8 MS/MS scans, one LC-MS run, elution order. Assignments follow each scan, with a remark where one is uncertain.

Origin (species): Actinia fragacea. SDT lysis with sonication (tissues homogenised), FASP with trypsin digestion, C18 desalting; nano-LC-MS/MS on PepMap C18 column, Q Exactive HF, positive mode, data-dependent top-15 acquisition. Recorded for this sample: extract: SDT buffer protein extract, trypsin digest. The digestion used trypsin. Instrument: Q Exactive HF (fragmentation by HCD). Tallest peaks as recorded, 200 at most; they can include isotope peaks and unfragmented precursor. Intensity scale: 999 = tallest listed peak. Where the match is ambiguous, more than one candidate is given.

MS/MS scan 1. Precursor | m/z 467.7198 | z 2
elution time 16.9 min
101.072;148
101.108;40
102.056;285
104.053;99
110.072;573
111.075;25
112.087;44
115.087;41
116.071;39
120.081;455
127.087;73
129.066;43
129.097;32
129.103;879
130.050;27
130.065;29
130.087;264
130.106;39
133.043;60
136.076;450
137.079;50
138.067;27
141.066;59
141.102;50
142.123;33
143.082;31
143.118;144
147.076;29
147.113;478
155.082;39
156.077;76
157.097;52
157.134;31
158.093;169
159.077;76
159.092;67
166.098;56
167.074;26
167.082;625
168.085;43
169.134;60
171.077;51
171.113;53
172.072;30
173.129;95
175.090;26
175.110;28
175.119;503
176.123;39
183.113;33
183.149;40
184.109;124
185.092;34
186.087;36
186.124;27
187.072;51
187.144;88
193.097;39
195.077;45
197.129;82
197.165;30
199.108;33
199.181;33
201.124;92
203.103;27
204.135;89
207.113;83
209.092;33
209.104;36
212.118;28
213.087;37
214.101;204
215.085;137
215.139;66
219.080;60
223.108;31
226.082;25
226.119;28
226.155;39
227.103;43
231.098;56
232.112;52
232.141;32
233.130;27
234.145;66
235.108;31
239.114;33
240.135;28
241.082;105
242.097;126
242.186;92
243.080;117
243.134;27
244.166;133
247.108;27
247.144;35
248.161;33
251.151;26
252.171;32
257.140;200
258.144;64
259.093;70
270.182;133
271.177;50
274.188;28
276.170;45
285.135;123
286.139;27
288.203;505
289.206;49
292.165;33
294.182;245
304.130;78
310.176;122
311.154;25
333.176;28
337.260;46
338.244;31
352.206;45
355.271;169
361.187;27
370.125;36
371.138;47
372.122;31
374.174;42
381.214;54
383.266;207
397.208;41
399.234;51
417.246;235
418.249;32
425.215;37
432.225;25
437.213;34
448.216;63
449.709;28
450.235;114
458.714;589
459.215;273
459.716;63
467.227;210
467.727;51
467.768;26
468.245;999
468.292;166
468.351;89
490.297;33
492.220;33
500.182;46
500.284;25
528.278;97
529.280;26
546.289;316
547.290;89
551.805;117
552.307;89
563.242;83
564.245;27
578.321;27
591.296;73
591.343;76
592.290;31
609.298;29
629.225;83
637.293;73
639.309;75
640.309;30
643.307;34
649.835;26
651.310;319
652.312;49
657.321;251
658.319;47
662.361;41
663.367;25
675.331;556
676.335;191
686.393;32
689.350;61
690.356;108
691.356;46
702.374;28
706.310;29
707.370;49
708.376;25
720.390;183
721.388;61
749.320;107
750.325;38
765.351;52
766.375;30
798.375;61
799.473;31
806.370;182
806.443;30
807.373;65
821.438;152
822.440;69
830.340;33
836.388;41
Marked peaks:
101.072 a_1
102.056 immonium E
104.053 immonium M
112.087 immonium R-17
158.093 y_1-17
175.119 y_1
176.123 y_1+i
232.112 a_2
242.097 b_2-18
243.080 b_2-17
271.177 y_2-17
288.203 y_2
289.206 y_2+i
371.138 b_3-18
372.122 b_3-17
399.234 y_3-18
417.246 y_3
418.249 y_3+i
458.714 parent-18(2+)
459.215 parent-18(2+)+i
459.716 parent-18(2+)+2i
500.182 b_4-18
528.278 y_4-18
529.280 y_4-18+i
546.289 y_4
547.290 y_4+i
629.225 b_5-18
657.321 y_5-18
658.319 y_5-18+i
675.331 y_5
676.335 y_5+i
806.370 y_6
807.373 y_6+i
Candidate: QMEEELR, probability 0.98
Backbone bonds with an ion: 6 of 6
Further peaks fit a co-eluting peptide: VAQAEFDR, charge 2, m/z 468.23; its peaks: b_2 171.113, y_3 437.213, y_5 637.293, y_6 765.351, y_7 836.388

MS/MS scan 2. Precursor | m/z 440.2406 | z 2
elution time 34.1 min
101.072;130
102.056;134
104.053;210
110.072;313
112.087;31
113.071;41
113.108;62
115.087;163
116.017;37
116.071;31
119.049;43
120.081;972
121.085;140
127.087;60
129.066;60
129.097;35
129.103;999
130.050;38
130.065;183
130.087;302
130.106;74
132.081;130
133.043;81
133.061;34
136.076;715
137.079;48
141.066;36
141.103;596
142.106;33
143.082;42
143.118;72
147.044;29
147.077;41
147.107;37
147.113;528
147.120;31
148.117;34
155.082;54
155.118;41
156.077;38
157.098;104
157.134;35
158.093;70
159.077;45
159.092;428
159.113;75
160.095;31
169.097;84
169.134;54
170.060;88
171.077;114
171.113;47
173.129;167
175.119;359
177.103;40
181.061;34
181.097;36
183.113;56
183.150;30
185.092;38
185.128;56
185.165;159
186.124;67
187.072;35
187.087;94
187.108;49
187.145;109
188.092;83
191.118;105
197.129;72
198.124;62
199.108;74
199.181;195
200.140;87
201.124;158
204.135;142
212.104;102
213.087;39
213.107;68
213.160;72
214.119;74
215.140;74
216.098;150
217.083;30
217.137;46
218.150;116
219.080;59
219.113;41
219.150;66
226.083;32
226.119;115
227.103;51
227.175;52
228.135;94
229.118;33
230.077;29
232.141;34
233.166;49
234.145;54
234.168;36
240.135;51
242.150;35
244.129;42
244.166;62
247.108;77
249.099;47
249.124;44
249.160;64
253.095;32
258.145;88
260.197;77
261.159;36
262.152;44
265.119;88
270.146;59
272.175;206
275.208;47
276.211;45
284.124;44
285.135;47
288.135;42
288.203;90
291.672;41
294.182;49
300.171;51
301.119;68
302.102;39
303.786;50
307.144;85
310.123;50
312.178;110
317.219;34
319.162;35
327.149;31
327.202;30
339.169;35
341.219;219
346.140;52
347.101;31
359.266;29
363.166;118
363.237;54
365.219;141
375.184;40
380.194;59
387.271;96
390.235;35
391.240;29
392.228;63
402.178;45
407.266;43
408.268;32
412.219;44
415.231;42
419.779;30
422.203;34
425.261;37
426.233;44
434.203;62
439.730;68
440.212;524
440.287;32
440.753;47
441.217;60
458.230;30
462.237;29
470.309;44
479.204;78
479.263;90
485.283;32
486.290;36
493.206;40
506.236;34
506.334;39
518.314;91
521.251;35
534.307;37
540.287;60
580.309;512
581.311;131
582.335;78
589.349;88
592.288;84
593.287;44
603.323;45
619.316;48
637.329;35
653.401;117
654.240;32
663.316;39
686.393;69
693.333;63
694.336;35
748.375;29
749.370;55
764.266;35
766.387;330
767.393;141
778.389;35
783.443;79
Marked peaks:
120.081 immonium F
121.085 immonium F+i
129.103 y_1-18
130.087 y_1-17
147.113 y_1
148.117 y_1+i
159.092 immonium W
160.095 immonium W+i
200.140 y_2-18
201.124 y_2-17
218.150 y_2
240.135 y_4(2+)
272.175 a_2
300.171 b_2
363.166 internal-TNF
365.219 y_3
375.184 y_6-17(2+)
402.178 internal-WTN
434.203 internal-TNFA
462.237 y_4-17
479.263 y_4
580.309 y_5
581.311 y_5+i
748.375 y_6-18
749.370 y_6-17
766.387 y_6
767.393 y_6+i
Candidate: IWTNFAK, probability 0.95
Backbone bonds with an ion: 6 of 6

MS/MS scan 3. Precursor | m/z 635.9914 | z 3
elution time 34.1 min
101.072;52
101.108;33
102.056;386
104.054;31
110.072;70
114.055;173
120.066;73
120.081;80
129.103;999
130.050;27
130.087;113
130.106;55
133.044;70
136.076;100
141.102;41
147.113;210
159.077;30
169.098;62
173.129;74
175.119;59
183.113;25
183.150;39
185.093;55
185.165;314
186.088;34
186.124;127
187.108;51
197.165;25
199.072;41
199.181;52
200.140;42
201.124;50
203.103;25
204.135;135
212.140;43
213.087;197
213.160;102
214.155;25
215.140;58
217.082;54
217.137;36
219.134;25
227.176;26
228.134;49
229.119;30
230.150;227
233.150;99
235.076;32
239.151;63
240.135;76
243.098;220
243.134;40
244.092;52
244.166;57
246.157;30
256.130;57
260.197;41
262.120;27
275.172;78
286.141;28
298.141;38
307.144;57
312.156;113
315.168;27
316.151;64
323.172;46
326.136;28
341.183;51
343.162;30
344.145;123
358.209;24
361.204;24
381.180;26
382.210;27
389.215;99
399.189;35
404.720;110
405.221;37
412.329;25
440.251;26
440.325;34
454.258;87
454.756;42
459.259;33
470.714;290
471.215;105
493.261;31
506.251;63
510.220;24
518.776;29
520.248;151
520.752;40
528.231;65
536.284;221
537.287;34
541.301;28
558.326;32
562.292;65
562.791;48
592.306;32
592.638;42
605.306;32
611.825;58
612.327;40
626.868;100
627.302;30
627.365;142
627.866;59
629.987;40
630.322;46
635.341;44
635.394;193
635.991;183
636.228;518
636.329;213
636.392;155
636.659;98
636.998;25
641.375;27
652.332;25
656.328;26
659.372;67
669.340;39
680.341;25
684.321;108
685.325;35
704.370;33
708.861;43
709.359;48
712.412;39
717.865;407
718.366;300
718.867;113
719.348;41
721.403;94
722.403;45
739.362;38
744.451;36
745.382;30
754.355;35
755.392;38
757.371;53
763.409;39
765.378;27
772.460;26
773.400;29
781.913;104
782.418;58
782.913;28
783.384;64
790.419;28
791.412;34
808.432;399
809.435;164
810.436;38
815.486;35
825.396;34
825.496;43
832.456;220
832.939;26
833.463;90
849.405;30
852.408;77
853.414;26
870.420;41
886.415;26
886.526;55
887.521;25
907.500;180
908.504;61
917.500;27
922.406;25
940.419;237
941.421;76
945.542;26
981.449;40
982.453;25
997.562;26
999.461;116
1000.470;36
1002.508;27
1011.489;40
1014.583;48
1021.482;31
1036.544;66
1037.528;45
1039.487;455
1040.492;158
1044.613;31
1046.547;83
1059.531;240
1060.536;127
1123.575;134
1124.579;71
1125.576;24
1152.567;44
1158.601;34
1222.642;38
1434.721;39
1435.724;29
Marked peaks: none
Candidate: not identified

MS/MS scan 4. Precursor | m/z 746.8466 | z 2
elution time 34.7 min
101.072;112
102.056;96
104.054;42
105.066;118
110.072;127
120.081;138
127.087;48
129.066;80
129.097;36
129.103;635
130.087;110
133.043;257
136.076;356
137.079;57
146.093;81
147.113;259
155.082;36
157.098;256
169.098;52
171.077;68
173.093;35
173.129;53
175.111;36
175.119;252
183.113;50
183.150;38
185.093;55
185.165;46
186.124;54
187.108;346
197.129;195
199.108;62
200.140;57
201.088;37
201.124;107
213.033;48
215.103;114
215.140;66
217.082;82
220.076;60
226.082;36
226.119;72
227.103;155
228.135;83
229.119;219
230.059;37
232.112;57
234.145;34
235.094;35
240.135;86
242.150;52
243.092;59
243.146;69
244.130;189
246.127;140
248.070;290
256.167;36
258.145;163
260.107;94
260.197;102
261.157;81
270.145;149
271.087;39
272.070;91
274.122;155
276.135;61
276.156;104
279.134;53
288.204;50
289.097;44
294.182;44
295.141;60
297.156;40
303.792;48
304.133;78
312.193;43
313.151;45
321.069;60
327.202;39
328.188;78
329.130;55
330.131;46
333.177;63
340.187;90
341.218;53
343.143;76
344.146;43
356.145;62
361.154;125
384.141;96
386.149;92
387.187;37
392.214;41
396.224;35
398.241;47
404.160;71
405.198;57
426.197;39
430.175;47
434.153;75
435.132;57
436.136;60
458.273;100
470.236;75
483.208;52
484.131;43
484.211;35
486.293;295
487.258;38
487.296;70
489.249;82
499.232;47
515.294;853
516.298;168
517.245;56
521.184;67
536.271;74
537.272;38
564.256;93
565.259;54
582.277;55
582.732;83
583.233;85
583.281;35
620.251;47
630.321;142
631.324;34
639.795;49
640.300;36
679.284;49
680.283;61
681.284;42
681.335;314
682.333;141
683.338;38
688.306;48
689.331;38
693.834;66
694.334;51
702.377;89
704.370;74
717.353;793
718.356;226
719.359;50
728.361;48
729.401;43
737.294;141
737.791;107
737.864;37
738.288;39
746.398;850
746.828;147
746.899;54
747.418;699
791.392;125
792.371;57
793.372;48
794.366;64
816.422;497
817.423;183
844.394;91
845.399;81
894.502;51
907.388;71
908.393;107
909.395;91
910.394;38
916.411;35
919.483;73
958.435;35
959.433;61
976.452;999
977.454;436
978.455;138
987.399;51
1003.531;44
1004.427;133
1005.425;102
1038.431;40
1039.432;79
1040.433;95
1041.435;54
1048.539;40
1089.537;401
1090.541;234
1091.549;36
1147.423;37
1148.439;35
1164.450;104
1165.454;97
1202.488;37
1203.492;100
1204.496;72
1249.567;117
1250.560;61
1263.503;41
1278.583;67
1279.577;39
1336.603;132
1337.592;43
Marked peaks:
102.056 immonium E
129.103 y_1-18
130.087 y_1-17
147.113 y_1
187.108 a_2
215.103 b_2
258.145 y_2-18
276.156 y_2
343.143 b_6-17(2+)
387.187 y_3-18
405.198 y_3
582.277 y_9(2+)
639.795 y_10(2+)
640.300 y_10(2+)+i
689.331 y_11(2+)
704.370 y_5
791.392 y_6
919.483 y_7
1048.539 y_8
1278.583 y_10
1279.577 y_10+i
Candidate: DVDDEKSWIEEK, probability 0.85 / none of these, probability 0.15
Backbone bonds with an ion: 10 of 11

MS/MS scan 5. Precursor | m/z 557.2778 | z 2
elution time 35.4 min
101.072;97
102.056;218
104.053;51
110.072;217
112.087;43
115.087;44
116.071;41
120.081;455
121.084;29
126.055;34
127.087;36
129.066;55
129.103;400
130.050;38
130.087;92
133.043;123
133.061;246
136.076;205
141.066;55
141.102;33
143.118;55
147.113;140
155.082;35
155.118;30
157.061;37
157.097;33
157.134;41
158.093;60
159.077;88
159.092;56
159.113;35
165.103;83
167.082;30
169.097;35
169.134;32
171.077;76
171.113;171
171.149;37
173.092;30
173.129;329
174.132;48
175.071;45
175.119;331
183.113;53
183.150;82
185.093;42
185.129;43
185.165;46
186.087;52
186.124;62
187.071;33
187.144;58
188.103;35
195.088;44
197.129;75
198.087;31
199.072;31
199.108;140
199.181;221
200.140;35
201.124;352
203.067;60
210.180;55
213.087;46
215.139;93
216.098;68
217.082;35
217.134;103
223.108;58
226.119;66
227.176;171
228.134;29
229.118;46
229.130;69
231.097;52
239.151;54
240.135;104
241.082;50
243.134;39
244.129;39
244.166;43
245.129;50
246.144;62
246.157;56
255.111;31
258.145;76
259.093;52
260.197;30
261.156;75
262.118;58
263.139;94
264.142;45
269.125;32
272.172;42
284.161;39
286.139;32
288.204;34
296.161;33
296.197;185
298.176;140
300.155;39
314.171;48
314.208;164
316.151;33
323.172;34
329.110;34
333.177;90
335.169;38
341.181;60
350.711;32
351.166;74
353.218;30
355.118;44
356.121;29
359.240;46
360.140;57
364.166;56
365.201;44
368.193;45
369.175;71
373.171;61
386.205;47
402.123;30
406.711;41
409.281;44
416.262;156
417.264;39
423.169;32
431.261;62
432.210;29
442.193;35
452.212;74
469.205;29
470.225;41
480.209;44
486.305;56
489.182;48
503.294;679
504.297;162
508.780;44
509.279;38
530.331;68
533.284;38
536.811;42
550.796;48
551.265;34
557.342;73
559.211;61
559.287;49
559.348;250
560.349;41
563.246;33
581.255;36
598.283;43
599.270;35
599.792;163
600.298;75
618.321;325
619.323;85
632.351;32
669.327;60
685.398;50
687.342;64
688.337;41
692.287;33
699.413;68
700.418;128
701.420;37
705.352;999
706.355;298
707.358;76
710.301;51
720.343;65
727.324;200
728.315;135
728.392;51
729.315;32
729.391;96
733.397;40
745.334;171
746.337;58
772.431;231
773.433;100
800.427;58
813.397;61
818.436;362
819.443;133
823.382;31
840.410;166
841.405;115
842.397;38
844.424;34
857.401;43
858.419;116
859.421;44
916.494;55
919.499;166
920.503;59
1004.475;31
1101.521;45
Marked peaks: none
Candidate: no confident match

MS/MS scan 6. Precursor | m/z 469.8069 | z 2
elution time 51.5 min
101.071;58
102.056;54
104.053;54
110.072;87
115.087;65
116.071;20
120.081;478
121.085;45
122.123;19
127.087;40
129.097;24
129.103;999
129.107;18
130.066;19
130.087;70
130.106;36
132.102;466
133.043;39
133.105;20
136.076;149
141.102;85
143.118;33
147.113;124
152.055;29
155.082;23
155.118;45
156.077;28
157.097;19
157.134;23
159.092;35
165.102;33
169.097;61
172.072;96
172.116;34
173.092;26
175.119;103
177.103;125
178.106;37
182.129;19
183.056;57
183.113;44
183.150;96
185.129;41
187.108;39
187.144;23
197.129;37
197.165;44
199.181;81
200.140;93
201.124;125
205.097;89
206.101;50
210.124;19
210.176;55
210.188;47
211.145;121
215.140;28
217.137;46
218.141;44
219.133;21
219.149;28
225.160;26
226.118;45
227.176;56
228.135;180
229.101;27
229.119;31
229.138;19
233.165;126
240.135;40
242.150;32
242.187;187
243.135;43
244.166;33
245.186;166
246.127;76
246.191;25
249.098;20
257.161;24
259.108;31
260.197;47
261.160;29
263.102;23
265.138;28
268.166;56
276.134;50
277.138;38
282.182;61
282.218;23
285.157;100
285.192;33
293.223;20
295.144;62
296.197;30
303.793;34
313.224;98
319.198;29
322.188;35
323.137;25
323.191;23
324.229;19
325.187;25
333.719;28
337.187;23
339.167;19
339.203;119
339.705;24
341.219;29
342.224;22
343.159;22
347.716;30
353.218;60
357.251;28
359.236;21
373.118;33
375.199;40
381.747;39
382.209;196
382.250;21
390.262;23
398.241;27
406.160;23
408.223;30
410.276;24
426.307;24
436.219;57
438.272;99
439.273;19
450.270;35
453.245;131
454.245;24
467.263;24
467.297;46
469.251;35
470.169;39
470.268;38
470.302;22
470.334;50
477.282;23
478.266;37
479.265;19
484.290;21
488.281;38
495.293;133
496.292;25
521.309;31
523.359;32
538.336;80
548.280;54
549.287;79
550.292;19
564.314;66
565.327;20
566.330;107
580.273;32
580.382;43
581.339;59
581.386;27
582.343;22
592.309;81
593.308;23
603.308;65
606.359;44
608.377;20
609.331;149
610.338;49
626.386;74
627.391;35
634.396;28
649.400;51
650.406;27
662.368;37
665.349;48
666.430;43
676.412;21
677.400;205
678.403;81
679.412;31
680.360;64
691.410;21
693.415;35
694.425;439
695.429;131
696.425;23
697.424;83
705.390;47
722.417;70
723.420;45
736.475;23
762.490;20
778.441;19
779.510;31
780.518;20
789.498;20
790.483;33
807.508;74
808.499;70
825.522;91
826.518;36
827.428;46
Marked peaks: none
Candidate: none found

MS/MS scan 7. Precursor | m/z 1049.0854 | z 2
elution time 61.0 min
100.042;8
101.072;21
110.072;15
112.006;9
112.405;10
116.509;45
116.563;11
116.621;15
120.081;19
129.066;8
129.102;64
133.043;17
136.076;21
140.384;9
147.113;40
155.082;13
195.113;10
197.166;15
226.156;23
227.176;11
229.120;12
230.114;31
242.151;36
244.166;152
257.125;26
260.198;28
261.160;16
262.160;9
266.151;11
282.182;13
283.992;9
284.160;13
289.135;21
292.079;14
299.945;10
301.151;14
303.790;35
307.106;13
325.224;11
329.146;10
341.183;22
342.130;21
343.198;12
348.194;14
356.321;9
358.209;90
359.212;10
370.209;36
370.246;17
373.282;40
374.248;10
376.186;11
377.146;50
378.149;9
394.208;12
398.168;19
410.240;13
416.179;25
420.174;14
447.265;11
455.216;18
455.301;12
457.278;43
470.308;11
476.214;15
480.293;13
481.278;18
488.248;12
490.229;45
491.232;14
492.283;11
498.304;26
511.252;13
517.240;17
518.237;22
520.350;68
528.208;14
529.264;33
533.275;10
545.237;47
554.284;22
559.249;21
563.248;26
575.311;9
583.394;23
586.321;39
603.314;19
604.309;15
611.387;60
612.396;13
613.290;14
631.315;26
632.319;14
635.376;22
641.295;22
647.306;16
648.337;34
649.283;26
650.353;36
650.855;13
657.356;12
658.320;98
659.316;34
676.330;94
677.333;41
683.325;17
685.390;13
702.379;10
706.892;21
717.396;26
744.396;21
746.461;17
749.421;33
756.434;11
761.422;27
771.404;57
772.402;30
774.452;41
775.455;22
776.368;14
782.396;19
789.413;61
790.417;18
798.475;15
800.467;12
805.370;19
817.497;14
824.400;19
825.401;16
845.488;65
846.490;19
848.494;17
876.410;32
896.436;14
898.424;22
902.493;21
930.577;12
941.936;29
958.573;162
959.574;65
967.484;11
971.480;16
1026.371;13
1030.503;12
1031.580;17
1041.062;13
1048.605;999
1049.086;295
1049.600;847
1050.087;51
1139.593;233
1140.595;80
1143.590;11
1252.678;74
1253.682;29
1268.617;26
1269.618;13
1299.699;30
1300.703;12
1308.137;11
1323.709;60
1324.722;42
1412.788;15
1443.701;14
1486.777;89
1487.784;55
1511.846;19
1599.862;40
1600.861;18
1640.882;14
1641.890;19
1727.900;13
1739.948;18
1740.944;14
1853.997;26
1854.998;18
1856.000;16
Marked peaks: none
Candidate: unassigned

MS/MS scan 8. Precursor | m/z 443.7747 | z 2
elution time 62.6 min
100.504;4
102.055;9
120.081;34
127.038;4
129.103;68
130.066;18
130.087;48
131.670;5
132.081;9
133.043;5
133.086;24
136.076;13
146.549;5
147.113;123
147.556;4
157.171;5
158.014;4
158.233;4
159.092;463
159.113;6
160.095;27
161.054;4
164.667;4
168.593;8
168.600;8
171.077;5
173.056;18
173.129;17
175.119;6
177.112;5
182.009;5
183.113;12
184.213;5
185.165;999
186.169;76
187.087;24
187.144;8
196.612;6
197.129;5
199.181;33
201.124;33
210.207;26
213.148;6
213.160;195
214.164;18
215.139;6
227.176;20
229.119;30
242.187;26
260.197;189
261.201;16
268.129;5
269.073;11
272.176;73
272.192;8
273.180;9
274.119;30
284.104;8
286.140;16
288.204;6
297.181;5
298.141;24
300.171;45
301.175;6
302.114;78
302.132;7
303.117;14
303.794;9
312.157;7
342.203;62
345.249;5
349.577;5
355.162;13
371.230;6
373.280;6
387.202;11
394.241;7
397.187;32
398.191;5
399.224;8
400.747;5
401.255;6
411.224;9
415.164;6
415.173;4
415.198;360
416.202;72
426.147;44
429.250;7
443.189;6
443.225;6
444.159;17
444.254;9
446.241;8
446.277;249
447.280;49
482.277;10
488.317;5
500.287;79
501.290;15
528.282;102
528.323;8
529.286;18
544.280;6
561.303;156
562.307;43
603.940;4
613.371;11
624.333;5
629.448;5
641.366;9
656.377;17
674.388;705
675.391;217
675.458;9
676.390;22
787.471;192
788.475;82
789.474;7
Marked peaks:
129.103 y_1-18
130.087 y_1-17
147.113 y_1
159.092 immonium W
160.095 immonium W+i
185.165 a_2
186.169 a_2+i
199.181 internal-IL-28
201.124 internal-LD-28
213.160 b_2
214.164 b_2+i
227.176 internal-IL
229.119 internal-LD
242.187 y_2-18
260.197 y_2
261.201 y_2+i
272.176 internal-WL-28
273.180 internal-WL-28+i
274.119 internal-DW-28
300.171 internal-WL
301.175 internal-WL+i
302.114 internal-DW
303.117 internal-DW+i
342.203 internal-ILD
394.241 y_6(2+)
415.198 internal-LDW
416.202 internal-LDW+i
429.250 y_3-17
446.277 y_3
447.280 y_3+i
528.282 internal-ILDW
529.286 internal-ILDW+i
544.280 y_4-17
561.303 y_4
562.307 y_4+i
656.377 y_5-18
674.388 y_5
675.391 y_5+i
676.390 y_5+2i
787.471 y_6
788.475 y_6+i
789.474 y_6+2i
Candidate: VILDWLK, probability 0.95
Backbone bonds with an ion: 6 of 6